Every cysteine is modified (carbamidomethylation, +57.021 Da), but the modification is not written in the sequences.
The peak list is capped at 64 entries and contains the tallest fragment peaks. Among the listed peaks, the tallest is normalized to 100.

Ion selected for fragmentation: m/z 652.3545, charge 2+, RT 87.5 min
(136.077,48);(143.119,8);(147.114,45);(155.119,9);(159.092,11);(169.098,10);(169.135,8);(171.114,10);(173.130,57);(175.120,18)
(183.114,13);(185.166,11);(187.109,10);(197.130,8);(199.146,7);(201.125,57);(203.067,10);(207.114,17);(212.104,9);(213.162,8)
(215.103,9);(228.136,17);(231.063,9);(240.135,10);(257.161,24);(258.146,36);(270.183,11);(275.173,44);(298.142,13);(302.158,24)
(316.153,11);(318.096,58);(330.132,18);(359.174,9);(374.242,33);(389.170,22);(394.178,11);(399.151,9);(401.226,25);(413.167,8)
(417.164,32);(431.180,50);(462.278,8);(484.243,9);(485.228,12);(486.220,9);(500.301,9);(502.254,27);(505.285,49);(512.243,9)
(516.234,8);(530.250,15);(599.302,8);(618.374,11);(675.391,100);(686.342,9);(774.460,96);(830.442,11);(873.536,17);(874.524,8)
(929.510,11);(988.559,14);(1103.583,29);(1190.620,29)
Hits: {"LSDDVVGIMVQK": "99%"}
Modified residues: none | Precursor error: +7.0 ppm | Share of listed intensity explained: 77% | Cleavages seen: 11 of 11 | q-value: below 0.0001 | Observed mass: 1302.694 Da
Fragment ions: 675.391 [y6], 774.460 [y7], 318.096 [int SDD], 201.125 [b2], 173.130 [a2], 431.180 [b4], 505.285 [y4], 147.114 [y1], 275.173 [y2], 258.146 [y2-NH3], 374.242 [y3], 417.164 [int SDDV], 1190.620 [y11], 1103.583 [y10], 502.254 [a5], 401.226 [int VGIM], 257.161 [y2-H2O], 302.158 [int GIM], 330.132 [int DDV], 873.536 [y8], 228.136 [int VQ], 530.250 [b5], 988.559 [y9], 298.142 [b3-H2O], 183.114 [b2-H2O], 316.153 [b3], 270.183 [int VGI], 618.374 [y5], 187.109 [int DV-CO], 171.114 [int GI], 203.067 [int SD], 686.342 [b7], 231.063 [int DD], 215.103 [int DV], 512.243 [b5-H2O], 143.119 [int GI-CO], 413.167 [b4-H2O], 199.146 [int VV]

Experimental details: organism=Bombyx mori. Recorded for this sample: material: whole animal; time: egg, freshly laid (white); stage: egg. The proteins were cleaved with trypsin. Acquisition details: instrument Orbitrap Exploris 480, fragmentation HCD.